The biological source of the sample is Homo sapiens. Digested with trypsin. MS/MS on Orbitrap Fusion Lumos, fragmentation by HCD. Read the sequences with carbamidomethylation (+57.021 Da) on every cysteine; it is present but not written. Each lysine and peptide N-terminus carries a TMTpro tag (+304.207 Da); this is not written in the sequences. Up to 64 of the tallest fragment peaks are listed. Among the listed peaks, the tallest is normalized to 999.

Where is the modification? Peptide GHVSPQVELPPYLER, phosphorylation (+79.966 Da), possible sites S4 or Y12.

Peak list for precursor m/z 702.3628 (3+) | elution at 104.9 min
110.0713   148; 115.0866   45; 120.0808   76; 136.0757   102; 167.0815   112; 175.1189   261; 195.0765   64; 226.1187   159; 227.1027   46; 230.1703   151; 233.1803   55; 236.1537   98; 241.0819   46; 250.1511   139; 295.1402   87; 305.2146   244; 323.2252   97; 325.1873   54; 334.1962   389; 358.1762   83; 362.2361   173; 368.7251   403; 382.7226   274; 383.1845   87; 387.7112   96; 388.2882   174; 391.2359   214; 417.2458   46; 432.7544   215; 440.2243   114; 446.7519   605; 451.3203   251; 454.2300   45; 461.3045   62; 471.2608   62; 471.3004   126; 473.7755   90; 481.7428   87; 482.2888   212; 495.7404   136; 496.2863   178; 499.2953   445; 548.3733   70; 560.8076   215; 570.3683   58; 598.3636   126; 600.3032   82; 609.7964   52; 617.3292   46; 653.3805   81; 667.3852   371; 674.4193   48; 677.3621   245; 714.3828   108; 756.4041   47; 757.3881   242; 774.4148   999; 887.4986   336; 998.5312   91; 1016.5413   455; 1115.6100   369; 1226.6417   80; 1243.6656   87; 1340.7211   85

With the modification at S4, the peptide reads GHVS(+79.97)PQVELPPYLER. It is S4, and not Y12, that fits y6 at 774.4148, y8 at 1016.5413 and y9 at 1115.6100.

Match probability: 99%
Peaks accounted for: imm. H (110.0713), imm. Y (136.0757), y1 (175.1189), internal-PQ (226.1187), b2++ (250.1511), whole tag (305.2146), internal-PQV (325.1873), b4-H3PO4++ (334.1962), internal-PPY (358.1762), b1 (362.2361), b5-H3PO4++ (382.7226), b4++ (383.1845), y6++ (387.7112), y3 (417.2458), b6-H3PO4++ (446.7519), internal-PQVE (454.2300), internal-LPPY (471.2608), a2 (471.3004), b6++ (495.7404), b7-H3PO4++ (496.2863), b2 (499.2953), b8-H3PO4++ (560.8076), a3 (570.3683), b3 (598.3636), internal-PPYLE (600.3032), b8++ (609.7964), b4-H3PO4 (667.3852), y5 (677.3621), y6-H2O (756.4041), y6-NH3 (757.3881), y6 (774.4148), y7 (887.4986), y8-H2O (998.5312), y8 (1016.5413), y9 (1115.6100), y10-NH3 (1226.6417), y10 (1243.6656), y11 (1340.7211)